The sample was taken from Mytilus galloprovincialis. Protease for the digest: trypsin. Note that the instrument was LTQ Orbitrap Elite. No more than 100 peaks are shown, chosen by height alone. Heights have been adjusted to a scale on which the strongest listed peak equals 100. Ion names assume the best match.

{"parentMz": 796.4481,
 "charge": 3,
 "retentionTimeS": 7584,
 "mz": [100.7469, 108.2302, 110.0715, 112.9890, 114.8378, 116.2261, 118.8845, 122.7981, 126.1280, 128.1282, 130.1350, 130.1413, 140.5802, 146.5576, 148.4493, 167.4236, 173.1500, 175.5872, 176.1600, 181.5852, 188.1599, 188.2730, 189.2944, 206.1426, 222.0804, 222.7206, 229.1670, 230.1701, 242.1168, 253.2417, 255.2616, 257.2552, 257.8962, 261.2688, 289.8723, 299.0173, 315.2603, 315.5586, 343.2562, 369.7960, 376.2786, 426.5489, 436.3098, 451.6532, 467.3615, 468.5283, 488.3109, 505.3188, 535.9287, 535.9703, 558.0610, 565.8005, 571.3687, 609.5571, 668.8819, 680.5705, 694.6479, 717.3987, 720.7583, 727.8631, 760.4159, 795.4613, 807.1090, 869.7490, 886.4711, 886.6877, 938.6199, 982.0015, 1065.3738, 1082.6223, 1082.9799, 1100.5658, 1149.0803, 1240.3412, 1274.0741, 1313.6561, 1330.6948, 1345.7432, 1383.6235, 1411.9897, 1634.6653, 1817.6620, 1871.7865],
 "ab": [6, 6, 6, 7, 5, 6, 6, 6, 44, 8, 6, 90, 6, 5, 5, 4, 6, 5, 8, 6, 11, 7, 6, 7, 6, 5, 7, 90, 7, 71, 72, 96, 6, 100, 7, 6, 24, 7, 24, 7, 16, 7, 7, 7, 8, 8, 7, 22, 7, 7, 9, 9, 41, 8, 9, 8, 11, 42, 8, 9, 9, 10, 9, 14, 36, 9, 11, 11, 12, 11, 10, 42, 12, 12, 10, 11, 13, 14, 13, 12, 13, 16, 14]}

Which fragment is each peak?
- 126.13: reporter
- 128.13: reporter
- 130.14: reporter
- 130.14: reporter
- 230.17: whole tag
- 315.26: a1
- 343.26: b1
- 376.28: y1
- 505.32: y2
- 571.37: b3
- 717.40: y4
- 886.47: b6
- 1100.57: b8
- 1313.66: b10

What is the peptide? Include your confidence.
[TMT6plex]-ILDAEDVDVNK[TMT6plex]PDEK[TMT6plex] - 99%

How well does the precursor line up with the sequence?
The calculated m/z is 796.4473, so the error is +1.0 ppm.

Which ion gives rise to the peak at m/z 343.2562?
The signal at m/z 343.2562 corresponds to b1, namely the first residue (I), charge 1+.

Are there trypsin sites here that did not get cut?
No missed cleavages.